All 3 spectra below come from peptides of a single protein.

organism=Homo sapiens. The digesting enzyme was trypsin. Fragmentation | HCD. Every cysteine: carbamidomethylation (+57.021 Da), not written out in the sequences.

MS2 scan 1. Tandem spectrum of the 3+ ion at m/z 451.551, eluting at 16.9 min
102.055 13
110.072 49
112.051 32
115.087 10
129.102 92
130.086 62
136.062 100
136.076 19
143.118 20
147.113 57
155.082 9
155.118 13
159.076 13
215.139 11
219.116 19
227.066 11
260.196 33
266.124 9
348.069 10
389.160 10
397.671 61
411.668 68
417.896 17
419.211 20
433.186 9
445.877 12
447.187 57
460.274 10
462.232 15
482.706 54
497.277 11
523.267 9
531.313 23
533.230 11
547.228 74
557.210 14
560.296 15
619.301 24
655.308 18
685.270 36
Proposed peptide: (-17.03)-QCREQHAAELK
Conf.: 99%
Peak annotations: y1 147.113, y2 260.196, y4 460.274, y5 531.313, b4 557.210, b5 685.270, b6^2 411.668, b7^2 447.187, b8^2 482.706, b9^2 547.228, y1-H2O 129.102, y1-NH3 130.086, parent-NH3^3 445.877, internal-QH 266.124, immonium E 102.055, immonium H 110.072

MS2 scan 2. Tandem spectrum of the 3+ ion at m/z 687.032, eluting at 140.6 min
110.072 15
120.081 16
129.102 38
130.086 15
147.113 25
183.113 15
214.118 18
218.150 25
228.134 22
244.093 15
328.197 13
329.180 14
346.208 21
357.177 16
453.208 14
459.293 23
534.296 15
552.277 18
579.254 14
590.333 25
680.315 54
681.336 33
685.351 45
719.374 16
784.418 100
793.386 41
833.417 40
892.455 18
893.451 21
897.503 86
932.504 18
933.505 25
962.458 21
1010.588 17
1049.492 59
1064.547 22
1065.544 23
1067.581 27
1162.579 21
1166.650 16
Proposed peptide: KAQEVEVLLSENEMLQAK
Conf.: 99%
Peak annotations: y1 147.113, y2 218.150, y3 346.208, y4 459.293, y5 590.333, y6 719.374, y7 833.417, y8 962.458, y9 1049.492, y10 1162.579, b3 328.197, b6 685.351, b7 784.418, b8 897.503, b9 1010.588, y1-H2O 129.102, y1-NH3 130.086, y3-NH3 329.180, b2-NH3 183.113, internal-EN 244.093, internal-QEV 357.177

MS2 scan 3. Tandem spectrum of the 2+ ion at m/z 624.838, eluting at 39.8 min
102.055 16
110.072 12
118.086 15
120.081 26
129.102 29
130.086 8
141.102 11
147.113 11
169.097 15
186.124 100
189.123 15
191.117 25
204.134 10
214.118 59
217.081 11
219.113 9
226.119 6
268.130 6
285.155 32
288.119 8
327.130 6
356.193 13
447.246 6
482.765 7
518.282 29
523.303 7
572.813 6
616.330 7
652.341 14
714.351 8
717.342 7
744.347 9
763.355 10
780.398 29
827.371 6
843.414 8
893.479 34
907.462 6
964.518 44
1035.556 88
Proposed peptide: NVAALQERYGK
Conf.: 99%
Peak annotations: y1 147.113, y2 204.134, y4 523.303, y5 652.341, y6 780.398, y7 893.479, y7^2 447.246, y8 964.518, y8^2 482.765, y9 1035.556, y9^2 518.282, b2 214.118, b3 285.155, b4 356.193, y1-H2O 129.102, y1-NH3 130.086, b3-NH3 268.130, a2 186.124, parent-NH3^2 616.330, immonium E 102.055

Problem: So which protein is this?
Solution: GRIP1-associated protein 1 (GRIPAP1, Q4V328).

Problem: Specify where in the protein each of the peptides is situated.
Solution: KAQEVEVLLSENEMLQAK (64-81), NVAALQERYGK (150-160), QCREQHAAELK (549-559).

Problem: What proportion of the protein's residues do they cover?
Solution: Coverage 5% (40/841 residues).